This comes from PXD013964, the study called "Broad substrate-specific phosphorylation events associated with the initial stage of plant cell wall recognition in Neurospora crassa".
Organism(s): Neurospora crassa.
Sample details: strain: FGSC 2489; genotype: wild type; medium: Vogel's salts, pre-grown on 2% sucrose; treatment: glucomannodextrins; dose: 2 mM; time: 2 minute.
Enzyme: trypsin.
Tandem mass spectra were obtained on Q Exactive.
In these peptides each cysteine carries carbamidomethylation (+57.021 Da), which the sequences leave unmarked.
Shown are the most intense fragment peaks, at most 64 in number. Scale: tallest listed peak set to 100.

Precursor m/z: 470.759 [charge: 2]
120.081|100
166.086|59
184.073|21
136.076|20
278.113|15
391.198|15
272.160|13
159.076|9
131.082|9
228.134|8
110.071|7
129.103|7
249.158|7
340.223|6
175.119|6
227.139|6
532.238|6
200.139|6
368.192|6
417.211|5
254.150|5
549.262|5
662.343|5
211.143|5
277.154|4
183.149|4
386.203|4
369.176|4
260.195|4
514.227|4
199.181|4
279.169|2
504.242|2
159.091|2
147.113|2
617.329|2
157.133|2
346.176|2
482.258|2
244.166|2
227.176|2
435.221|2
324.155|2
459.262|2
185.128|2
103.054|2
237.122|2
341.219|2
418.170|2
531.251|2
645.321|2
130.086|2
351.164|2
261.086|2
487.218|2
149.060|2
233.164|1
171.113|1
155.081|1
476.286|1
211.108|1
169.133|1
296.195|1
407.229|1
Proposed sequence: SALYNLIF
Match confidence: high
Not ruled out: none close
Elemental formula: C46H69N9O12
Calculated monoisotopic mass: 939.5066 Da
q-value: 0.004
Organism: Neurospora crassa
Observed mass: 939.503 Da
Order not shown by the fragments: S1-A2
Peak identities: y1 +F 166.086, y2 +I 279.169, b2 +SA 159.076, b3 +L 272.160, b4 +Y 435.221, b5 +N 549.262, b6 +L 662.343, b3-H2O 254.150, b4-H2O 417.211, b5-H2O 531.251, b5-NH3 532.238, b6-NH3 645.321, a2 131.082, a3 244.166, a4 407.229, internal AL-CO 157.133, internal AL 185.128, internal LI-CO 199.181, internal NL-CO 200.139, internal LI 227.176, internal NL 228.134, internal LY-CO 249.158, internal LY 277.154, internal YN 278.113, internal NLI 341.219, internal LYN 391.198, immonium F 120.081, immonium Y 136.076